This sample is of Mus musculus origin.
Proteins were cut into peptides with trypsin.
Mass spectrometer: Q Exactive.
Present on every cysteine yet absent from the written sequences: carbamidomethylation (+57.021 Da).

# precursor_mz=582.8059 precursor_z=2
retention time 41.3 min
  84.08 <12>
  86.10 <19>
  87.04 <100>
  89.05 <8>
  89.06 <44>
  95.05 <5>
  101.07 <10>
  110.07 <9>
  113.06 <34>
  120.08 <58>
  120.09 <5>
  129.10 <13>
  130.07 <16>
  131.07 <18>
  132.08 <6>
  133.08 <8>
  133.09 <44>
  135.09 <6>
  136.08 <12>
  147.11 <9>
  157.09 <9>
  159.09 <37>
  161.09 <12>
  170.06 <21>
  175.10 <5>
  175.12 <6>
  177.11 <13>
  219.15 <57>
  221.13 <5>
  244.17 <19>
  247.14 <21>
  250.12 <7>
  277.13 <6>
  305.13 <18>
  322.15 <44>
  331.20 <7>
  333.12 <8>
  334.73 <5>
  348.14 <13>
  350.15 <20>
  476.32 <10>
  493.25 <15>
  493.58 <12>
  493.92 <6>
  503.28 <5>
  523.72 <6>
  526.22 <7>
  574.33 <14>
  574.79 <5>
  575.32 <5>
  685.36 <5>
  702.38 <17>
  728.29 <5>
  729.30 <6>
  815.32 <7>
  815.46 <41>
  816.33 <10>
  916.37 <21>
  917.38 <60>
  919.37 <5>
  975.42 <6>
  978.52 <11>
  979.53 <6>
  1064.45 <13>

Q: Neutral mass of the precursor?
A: 1163.597 Da, calculated as (m/z − 1.00728) × 2.

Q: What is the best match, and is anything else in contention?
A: WYIQAATSPK
Confidence: 99%

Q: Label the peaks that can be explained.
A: a2+ (322.15), y8+ (815.46), imm(W) (159.09), b2+ (350.15), y2+ (244.17), imm(L/I) (86.10), y7+ (702.38), y6+ (574.33), y1-H2O+ (129.10), imm(K-NH3) (84.08), imm(Y) (136.08), y9+ (978.52), imm(Q) (101.07), y1+ (147.11), y3+ (331.20), y5+ (503.28), y7-NH3+ (685.36)

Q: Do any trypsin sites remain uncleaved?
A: No site was missed.

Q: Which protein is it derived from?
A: Voltage-dependent calcium channel subunit alpha-2/delta-3 (Cacna2d3, Q9Z1L5), residues 246 to 255; number of other genes with the same peptide: 1.

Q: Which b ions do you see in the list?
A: b2.